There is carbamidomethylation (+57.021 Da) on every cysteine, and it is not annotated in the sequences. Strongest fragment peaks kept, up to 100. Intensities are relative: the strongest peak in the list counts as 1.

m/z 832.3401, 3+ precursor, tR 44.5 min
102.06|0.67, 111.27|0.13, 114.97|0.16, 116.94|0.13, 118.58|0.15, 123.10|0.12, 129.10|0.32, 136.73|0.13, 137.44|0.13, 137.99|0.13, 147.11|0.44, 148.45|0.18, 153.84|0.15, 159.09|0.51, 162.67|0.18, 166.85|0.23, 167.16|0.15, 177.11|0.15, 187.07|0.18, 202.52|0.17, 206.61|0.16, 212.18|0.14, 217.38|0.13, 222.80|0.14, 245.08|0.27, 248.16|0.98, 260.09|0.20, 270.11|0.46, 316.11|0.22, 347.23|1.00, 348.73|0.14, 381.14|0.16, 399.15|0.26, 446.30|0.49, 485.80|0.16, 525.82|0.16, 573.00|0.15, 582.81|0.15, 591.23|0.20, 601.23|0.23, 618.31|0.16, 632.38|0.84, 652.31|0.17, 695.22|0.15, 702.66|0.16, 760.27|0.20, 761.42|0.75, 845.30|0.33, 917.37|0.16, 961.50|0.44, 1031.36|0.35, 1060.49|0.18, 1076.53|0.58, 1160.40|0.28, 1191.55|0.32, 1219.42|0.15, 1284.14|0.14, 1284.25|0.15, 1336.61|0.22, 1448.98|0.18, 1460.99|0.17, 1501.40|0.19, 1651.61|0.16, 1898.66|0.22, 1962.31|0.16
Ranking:
1) GPDEAMEDGEEGSDDEAEWVVTK | 99%
Monoisotopic mass: 2493.9966 Da
Precursor mass error: +0.8 ppm
Backbone bonds with an ion: 15 of 22
Source protein: EH domain-containing protein 2 (EHD2, Q9NZN4)
Species: Homo sapiens
Labelled peaks:
y3+	347.23
y2+	248.16
y5+	632.38
y6+	761.42
E immonium	102.06
y9+	1076.53
W immonium	159.09
y4+	446.30
b3+	270.11
y8+	961.50
y1+	147.11
b10+	1031.36
b8+	845.30
y1-H2O+	129.10
y10+	1191.55
b11+	1160.40
DE internal	245.08
b4+	399.15
b6+	601.23
DEA internal	316.11
GSD internal	260.09
GE internal	187.07
b4-H2O+	381.14

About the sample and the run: The sample was sourced from Homo sapiens. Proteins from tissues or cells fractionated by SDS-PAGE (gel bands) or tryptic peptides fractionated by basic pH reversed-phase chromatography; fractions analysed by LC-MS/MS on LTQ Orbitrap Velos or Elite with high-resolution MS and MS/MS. Conditions of this sample: clinical group: histologically normal; time: adult; material: adrenal gland; extract: basic reversed-phase peptide fractionation; method: basic reversed-phase fractionation, LTQ Orbitrap Velos; fraction: 30. Protease used: trypsin. Fragmentation method: HCD.